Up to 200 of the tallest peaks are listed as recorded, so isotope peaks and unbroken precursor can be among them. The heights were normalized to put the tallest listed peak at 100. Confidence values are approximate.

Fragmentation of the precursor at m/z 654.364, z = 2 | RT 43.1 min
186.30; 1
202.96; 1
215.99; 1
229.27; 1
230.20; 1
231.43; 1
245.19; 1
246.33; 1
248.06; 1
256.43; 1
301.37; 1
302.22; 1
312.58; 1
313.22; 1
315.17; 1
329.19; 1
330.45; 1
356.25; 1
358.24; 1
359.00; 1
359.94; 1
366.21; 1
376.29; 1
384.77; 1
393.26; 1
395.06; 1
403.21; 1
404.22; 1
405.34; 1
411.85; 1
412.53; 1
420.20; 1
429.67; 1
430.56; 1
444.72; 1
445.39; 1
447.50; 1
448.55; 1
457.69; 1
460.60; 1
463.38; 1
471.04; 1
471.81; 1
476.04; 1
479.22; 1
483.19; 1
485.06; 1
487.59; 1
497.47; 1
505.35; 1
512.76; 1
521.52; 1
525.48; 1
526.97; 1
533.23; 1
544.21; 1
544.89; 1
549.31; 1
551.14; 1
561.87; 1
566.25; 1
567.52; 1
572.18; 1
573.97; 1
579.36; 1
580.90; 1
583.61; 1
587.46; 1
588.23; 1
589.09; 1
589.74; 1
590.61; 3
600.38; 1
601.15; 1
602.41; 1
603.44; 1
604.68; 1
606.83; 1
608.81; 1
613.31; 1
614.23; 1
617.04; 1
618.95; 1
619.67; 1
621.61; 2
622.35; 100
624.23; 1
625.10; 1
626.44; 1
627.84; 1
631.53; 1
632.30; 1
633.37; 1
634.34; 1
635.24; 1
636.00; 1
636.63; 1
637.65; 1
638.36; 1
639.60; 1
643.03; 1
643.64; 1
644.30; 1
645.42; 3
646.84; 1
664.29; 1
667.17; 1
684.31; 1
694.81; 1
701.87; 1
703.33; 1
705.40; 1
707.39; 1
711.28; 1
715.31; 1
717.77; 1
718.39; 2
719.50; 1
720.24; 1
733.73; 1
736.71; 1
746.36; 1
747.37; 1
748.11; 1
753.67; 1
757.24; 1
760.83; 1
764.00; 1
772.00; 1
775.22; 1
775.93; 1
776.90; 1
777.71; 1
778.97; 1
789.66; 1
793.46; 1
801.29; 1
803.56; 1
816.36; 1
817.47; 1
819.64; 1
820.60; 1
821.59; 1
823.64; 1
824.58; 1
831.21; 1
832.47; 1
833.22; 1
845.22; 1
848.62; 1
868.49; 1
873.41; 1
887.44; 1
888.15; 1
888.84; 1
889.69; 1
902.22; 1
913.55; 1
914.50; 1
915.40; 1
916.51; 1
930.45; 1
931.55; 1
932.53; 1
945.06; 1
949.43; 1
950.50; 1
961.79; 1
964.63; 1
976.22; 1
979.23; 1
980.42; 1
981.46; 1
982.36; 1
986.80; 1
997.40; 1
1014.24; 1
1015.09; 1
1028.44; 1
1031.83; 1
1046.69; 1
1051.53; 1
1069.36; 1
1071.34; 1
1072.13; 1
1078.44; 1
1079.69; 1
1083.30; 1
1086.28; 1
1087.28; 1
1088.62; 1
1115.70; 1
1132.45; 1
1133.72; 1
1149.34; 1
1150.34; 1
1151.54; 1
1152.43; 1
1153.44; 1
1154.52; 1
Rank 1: (+229.16)-VM(+15.99)LEGISASR 60%; else something unlisted 40%
Interpreted peaks:
590.61,y6
645.42,parent-H2O++

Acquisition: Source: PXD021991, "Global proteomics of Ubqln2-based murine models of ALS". The study covers Homo sapiens and Mus musculus. Sample conditions: material: hippocampus; tmt channels: Ubqln2 knockout and wild type littermates mixed; method: TMT10-plex SPS-MS3, Orbitrap Fusion; fraction: 1. The peptides result from digestion with trypsin. These are CID spectra. Low-resolution MS/MS; allow 0.5 m/z on fragment masses.